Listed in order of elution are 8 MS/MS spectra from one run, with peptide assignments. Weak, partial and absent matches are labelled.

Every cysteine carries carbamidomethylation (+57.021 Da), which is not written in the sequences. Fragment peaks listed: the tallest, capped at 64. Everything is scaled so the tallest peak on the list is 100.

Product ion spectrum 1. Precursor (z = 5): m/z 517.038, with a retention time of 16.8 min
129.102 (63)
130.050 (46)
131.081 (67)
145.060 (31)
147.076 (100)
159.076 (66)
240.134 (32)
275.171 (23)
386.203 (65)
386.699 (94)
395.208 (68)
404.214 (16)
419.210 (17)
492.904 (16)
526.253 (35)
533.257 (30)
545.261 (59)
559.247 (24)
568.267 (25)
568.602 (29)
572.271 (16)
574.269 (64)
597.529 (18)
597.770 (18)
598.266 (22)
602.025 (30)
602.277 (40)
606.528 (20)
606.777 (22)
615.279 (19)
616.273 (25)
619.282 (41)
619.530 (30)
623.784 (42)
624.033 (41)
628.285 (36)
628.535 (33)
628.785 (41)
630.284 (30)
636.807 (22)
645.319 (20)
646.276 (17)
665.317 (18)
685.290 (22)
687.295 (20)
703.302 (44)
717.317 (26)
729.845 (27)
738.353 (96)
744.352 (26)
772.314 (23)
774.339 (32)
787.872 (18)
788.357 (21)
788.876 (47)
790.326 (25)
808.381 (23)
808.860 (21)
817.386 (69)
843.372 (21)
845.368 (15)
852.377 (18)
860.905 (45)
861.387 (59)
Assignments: 147.076 is y1 +Q, 275.171 is y2 +K, 404.214 is y3 +E, 533.257 is y4 +E, 395.208 is y6++ +QK, 645.319 is y10++, 738.353 is y12++ +GE, 788.876 is y13++ +T, 526.253 is y13+++, 817.386 is y14++ +G, 545.261 is y14+++, 860.905 is y15++ +S, 574.269 is y15+++, 159.076 is b2 +AS, 630.284 is b6, 717.317 is b7 +S, 774.339 is b8 +G, 130.050 is y1-NH3, 386.203 is y3-H2O, 386.699 is y6-NH3++, 636.807 is y10-NH3++, 729.845 is y12-NH3++, 131.081 is a2, 145.060 is GS internal
Proposed sequence: ASEREGSGSSGTGEQKEDQKEEKQ (0.99)
Molecular formula: C100H165N33O47
Peptide ends: one end was not made by the enzyme

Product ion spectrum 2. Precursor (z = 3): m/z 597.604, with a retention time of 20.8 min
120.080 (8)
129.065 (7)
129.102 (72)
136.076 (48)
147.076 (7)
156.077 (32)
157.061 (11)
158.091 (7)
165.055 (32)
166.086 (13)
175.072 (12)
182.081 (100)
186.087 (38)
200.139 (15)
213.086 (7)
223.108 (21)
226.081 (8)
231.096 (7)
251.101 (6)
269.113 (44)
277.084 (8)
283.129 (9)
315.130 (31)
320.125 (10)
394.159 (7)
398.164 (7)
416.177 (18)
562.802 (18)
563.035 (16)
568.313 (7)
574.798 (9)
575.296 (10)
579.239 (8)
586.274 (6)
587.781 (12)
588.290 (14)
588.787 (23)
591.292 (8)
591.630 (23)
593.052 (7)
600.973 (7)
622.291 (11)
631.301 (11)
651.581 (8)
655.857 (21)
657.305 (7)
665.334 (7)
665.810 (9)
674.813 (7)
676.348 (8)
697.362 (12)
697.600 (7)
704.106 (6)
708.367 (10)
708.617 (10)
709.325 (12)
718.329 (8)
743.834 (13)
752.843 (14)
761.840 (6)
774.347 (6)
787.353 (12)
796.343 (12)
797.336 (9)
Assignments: 182.081 is y1 +Y, 269.113 is y2 +S, 796.343 is y16++, 200.139 is b2 +AK, 568.313 is b5 +PRN(+0.98), 587.781 is b12++, 631.301 is b13++ +S, 674.813 is b14++ +S, 718.329 is b15++ +S, 761.840 is b16++ +S, 251.101 is y2-H2O, 622.291 is b13-H2O++, 665.810 is b14-H2O++, 709.325 is b15-H2O++, 752.843 is b16-H2O++, 136.076 is immonium Y
Proposed sequence: AKPRN(+0.98)QGGYGGSSSSSSY (0.85); something unlisted (0.15)
Molecular formula: C73H111N23O30

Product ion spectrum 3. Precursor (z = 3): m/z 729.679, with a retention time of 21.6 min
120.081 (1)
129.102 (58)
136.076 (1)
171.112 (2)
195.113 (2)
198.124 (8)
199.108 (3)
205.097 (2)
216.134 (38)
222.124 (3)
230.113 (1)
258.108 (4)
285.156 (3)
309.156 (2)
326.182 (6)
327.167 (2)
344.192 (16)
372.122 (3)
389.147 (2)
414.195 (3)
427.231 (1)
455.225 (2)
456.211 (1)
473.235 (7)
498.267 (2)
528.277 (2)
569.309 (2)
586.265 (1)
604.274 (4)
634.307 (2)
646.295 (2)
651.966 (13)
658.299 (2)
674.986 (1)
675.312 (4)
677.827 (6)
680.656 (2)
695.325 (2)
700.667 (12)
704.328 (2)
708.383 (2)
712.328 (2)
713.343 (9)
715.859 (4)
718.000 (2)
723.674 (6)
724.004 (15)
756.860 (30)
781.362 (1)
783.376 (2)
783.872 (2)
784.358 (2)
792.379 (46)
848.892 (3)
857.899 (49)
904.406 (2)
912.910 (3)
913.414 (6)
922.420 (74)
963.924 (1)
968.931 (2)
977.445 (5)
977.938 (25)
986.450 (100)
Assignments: 781.362 is y8, 634.307 is y12++, 677.827 is y13++ +S, 713.343 is y14++ +A, 756.860 is y15++ +S, 792.379 is y16++ +A, 857.899 is y17++ +M, 922.420 is y18++ +E, 986.450 is y19++ +Q, 700.667 is y20+++ +K, 216.134 is b2 +SK, 344.192 is b3 +Q, 473.235 is b4 +E, 604.274 is b5 +M, 675.312 is b6 +A, 783.376 is y16-H2O++, 783.872 is y16-NH3++, 848.892 is y17-H2O++, 913.414 is y18-H2O++, 977.445 is y19-H2O++, 977.938 is y19-NH3++, 198.124 is b2-H2O, 199.108 is b2-NH3, 326.182 is b3-H2O, 327.167 is b3-NH3, 455.225 is b4-H2O, 456.211 is b4-NH3, 586.265 is b5-H2O, 695.325 is b13-NH3++, 723.674 is precursor-H2O+++, 724.004 is precursor-NH3+++, 230.113 is ASA internal, 258.108 is QE internal, 389.147 is QEM internal, 120.081 is immonium F
Proposed sequence: SKQEMASASSSQR(+28.03)GRSGSGNF (0.35); something unlisted (0.65)

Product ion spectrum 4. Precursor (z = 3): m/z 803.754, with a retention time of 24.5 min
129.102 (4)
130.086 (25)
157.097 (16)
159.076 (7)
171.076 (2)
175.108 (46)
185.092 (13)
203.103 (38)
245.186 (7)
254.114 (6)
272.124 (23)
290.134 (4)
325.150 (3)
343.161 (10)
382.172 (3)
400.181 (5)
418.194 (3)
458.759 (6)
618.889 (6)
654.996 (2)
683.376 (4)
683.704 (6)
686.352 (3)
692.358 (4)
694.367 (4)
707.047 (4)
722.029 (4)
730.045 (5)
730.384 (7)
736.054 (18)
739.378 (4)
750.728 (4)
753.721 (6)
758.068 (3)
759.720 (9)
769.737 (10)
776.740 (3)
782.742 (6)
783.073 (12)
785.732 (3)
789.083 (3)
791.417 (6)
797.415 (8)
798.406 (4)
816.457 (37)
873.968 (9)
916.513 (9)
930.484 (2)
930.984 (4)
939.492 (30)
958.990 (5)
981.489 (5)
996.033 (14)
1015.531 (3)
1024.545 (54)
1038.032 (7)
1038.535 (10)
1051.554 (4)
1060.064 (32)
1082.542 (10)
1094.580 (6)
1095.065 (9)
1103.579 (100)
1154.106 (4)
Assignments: 245.186 is y2 +IL, 618.889 is y11++, 816.457 is y14++ +HEE, 873.968 is y15++ +D, 939.492 is y16++ +M, 996.033 is y17++ +I, 1024.545 is y18++ +G, 1060.064 is y19++ +A, 707.047 is y19+++, 1103.579 is y20++ +S, 736.054 is y20+++, 1154.106 is y21++ +T, 769.737 is y21+++, 203.103 is b2 +TT, 290.134 is b3 +S, 418.194 is b5 +AG, 1082.542 is b20++, 930.484 is y16-H2O++, 930.984 is y16-NH3++, 1015.531 is y18-H2O++, 1051.554 is y19-NH3++, 1094.580 is y20-H2O++, 1095.065 is y20-NH3++, 185.092 is b2-H2O, 272.124 is b3-H2O, 343.161 is b4-H2O, 400.181 is b5-H2O, 175.108 is a2, 797.415 is precursor-H2O+++, 159.076 is SA internal
Proposed sequence: TTSAGIMDHEEARRKHTGGKIL selected as M+1 (0.90)
Molecular formula: C100H170N34O33S

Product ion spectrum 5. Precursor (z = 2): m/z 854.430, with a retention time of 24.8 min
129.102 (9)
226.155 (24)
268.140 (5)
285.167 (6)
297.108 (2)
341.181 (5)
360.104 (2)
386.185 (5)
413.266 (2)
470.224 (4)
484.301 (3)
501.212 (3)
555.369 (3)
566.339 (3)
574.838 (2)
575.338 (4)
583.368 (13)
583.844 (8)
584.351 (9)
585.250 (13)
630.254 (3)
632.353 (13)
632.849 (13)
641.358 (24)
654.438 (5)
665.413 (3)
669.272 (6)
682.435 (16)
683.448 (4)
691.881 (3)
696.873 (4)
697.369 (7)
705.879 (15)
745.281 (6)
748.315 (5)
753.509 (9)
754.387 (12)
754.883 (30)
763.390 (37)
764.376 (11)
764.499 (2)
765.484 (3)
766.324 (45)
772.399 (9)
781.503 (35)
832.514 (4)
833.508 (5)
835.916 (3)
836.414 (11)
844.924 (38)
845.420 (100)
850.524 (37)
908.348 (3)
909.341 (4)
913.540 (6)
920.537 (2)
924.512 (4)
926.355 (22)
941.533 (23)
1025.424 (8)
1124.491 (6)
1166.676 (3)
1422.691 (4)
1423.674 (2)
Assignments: 297.108 is y2 +DY, 669.272 is y5 +KDE, 766.324 is y6 +P, 926.355 is y7 +C, 1025.424 is y8 +V, 1124.491 is y9 +V, 1422.691 is y12 +KAV, 285.167 is b2 +QR, 413.266 is b3 +K, 484.301 is b4 +A, 583.368 is b5 +V, 682.435 is b6 +V, 781.503 is b7 +V, 941.533 is b8 +C, 1166.676 is b10 +PK, 583.844 is b10++, 641.358 is b11++ +D, 705.879 is b12++ +E, 763.390 is b13++ +D, 748.315 is y6-H2O, 908.348 is y7-H2O, 268.140 is b2-NH3, 566.339 is b5-NH3, 665.413 is b6-NH3, 924.512 is b8-NH3, 574.838 is b10-H2O++, 632.353 is b11-H2O++, 632.849 is b11-NH3++, 696.873 is b12-H2O++, 697.369 is b12-NH3++, 754.387 is b13-H2O++, 754.883 is b13-NH3++, 555.369 is a5, 654.438 is a6, 753.509 is a7, 913.540 is a8, 844.924 is precursor-H2O++, 845.420 is precursor-NH3++, 226.155 is PK internal, 341.181 is PKD internal, 360.104 is DED internal, 386.185 is CPK internal, 470.224 is PKDE internal, 501.212 is CPKD internal, 585.250 is PKDED internal, 575.338 is b10-H2O++ isotope, 584.351 is b10++ isotope
Proposed sequence: QRKAVVVCPKDEDY selected as M+1 (0.99)
Molecular formula: C73H119N21O24S

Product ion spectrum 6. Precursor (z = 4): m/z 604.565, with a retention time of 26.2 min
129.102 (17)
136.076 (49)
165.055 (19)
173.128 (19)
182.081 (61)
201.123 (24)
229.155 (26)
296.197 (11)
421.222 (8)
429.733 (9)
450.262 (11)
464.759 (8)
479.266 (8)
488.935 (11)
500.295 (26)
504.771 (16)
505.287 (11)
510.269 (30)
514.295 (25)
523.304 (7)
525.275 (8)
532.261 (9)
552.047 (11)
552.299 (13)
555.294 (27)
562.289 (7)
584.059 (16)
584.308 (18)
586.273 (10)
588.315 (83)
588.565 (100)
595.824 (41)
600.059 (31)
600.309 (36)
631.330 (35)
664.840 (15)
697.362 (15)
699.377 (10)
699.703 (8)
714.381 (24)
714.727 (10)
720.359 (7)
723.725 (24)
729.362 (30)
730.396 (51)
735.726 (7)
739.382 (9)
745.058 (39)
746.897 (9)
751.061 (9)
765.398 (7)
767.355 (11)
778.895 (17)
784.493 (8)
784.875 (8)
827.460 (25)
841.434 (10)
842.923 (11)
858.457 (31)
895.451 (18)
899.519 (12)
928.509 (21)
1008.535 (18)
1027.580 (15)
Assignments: 182.081 is y1 +Y, 532.261 is y4 +RGH, 631.330 is y5 +V, 730.396 is y6 +V, 858.457 is y7 +Q, 429.733 is y7++, 479.266 is y8++ +V, 664.840 is b11++, 729.362 is b12++ +E, 778.895 is b13++ +V, 842.923 is b14++ +Q, 562.289 is b14+++, 699.377 is b18+++, 745.058 is b19+++ +H, 841.434 is y7-NH3, 421.222 is y7-NH3++, 586.273 is b5-H2O, 720.359 is b12-H2O++, 588.315 is precursor-CH4SO++++, 600.059 is precursor-NH3++++, 136.076 is immonium Y, 588.565 is precursor-CH4SO++++ isotope, 600.309 is precursor-NH3++++ isotope
Proposed sequence: NVRSM(+15.99)PIRKDDEVQVVRGHY selected as M+1 (0.90)
Molecular formula: C102H168N34O32S

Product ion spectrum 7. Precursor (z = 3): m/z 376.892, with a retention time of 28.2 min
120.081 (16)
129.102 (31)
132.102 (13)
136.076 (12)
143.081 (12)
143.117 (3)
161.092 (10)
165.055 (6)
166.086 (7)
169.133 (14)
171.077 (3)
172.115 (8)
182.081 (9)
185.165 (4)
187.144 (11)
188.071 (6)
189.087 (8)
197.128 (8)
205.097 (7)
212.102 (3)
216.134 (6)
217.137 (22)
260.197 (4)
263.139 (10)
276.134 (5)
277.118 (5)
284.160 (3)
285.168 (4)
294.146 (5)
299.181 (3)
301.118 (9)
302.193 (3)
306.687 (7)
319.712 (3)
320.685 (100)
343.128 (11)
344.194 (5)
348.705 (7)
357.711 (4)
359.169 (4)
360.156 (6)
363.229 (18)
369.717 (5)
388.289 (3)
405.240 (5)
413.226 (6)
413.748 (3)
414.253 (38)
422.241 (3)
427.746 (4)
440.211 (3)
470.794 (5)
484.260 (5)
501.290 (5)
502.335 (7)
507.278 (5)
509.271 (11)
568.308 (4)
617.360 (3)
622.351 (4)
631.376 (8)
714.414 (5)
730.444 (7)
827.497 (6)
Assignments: 132.102 is y1 +L, 260.197 is y2 +K, 388.289 is y3 +K, 631.376 is y5 +NE, 730.444 is y6 +V, 827.497 is y7 +P, 414.253 is y7++, 470.794 is y8++ +L, 189.087 is b2 +ST, 171.077 is b2-H2O, 284.160 is b3-H2O, 161.092 is a2
Proposed sequence: STLPVNEKKL (0.90)
Molecular formula: C50H89N13O16

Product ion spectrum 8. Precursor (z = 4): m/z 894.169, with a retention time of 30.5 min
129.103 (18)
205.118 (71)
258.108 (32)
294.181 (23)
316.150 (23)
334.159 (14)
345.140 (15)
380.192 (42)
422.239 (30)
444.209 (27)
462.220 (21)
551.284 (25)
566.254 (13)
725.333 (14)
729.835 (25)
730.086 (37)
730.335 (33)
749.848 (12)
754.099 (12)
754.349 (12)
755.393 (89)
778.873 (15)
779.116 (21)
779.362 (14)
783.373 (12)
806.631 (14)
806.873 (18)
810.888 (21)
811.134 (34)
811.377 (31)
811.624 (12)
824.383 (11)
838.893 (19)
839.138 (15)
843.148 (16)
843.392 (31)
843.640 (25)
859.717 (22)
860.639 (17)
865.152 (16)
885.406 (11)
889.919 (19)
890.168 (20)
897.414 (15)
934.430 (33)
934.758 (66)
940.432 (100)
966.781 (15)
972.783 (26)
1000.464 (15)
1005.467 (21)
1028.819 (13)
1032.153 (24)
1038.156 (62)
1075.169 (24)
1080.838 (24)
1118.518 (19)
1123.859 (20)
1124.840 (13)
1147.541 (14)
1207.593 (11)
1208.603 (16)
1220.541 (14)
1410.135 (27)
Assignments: 205.118 is y2 +SV, 334.159 is y3 +E, 462.220 is y4 +Q, 755.393 is y7 +PPV, 380.192 is b3 +ELH, 566.254 is b5 +GE, 897.414 is b27+++, 1410.135 is b28++ +E, 940.432 is b28+++, 972.783 is b29+++ +P, 1038.156 is b31+++ +PV, 1080.838 is b32+++ +Q, 1123.859 is b33+++ +E, 316.150 is y3-H2O, 444.209 is y4-H2O, 779.362 is y14-H2O++, 889.919 is precursor-NH3++++, 294.181 is PPV internal, 345.140 is QES internal, 422.239 is PPVQ internal, 551.284 is PPVQE internal, 890.168 is precursor-NH3++++ isotope
Proposed sequence: ELHGEGSSSGKATGDETGAKVERADGYEPPVQESV (0.60); something unlisted (0.40)

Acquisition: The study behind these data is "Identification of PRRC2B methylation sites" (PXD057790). This sample is of Homo sapiens origin. The sample: strain: HEK 293T; extract: chymotrypsin digest. Digestion protease: chymotrypsin. The spectra come from Q Exactive, and fragmentation was by HCD.